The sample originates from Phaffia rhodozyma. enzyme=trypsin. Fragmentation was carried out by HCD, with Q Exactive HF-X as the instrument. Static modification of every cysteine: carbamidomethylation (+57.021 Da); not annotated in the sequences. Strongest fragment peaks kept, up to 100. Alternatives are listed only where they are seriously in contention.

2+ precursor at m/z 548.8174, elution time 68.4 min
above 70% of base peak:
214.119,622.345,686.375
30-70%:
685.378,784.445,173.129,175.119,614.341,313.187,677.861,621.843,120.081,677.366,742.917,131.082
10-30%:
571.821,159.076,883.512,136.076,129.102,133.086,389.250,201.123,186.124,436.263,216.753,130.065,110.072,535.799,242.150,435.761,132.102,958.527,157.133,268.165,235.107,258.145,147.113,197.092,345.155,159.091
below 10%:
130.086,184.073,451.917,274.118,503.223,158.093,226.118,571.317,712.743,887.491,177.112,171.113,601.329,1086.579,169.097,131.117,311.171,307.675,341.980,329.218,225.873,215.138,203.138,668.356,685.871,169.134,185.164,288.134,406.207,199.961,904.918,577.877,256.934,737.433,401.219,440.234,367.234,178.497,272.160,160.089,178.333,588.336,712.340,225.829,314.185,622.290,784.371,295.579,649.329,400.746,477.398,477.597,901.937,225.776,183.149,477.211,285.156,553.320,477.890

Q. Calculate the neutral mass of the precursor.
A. The m/z less the proton mass (1.00728), all multiplied by 2, is 1095.620 Da.

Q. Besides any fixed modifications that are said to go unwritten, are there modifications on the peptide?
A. No modification to report.

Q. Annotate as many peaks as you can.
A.
158.093  y1-17
159.091  imm W
175.119  y1
186.124  a2
197.092  b2-17
214.119  b2
226.118  int(APG)
268.165  int(VAP)
307.675  y5^2+
313.187  b3
367.234  int(VVAP)
614.341  y5
668.356  y6-17
685.378  y6
784.445  y7
883.512  y8

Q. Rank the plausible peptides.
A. VNVVAPGWVR
Certainty: 0.99
Alternatives: none

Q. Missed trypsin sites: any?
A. Zero missed sites.